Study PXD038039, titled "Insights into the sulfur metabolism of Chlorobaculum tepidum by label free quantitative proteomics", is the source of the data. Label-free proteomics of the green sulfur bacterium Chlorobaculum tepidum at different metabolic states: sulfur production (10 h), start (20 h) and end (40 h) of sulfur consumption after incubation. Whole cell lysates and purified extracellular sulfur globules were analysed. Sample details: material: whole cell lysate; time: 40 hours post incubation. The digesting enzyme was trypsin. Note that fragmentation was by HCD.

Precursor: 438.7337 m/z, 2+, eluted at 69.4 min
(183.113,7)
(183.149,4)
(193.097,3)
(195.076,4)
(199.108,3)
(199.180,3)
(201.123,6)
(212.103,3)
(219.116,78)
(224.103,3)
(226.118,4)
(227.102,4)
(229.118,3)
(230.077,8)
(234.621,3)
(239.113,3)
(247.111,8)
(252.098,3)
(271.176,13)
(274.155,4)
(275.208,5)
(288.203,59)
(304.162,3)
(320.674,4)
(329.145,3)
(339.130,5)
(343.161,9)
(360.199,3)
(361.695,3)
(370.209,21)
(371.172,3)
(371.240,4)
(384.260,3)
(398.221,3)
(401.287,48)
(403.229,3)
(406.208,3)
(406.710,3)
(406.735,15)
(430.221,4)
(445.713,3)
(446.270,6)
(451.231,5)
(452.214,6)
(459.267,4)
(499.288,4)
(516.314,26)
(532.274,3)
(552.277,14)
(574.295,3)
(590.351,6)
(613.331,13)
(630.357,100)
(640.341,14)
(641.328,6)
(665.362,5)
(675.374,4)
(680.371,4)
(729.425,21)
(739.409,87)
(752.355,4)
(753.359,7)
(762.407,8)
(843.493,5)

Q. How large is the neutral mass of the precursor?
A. 875.453 Da. Working: subtract the proton mass 1.00728 from the m/z, then multiply by 2.

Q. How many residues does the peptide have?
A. 7 residues long.

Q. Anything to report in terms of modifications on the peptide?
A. Yes, list oxidation on M1.

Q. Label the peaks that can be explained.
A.
* 288.203 = y2 +LR
* 401.287 = y3 +I
* 516.314 = y4 +D
* 630.357 = y5 +N
* 729.425 = y6 +V
* 247.111 = b2 +M[Oxidation]V
* 271.176 = y2-17
* 384.260 = y3-17
* 499.288 = y4-17
* 613.331 = y5-17
* 183.113 = b2-64
* 219.116 = a2
* 406.735 = p-64(2+)
* 430.221 = p-17(2+)
* 201.123 = int(DI-28)
* 229.118 = int(DI)
* 230.077 = int(ND)
* 329.145 = int(VND)
* 343.161 = int(NDI)

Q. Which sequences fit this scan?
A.
- M[Oxidation]VNDILR, probability 99%

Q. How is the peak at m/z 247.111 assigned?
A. mz=247.111; ion=b2; description=the first 2 residues (MV), charge 1+

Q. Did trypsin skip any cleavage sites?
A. Zero missed sites.

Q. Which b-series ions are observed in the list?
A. b2.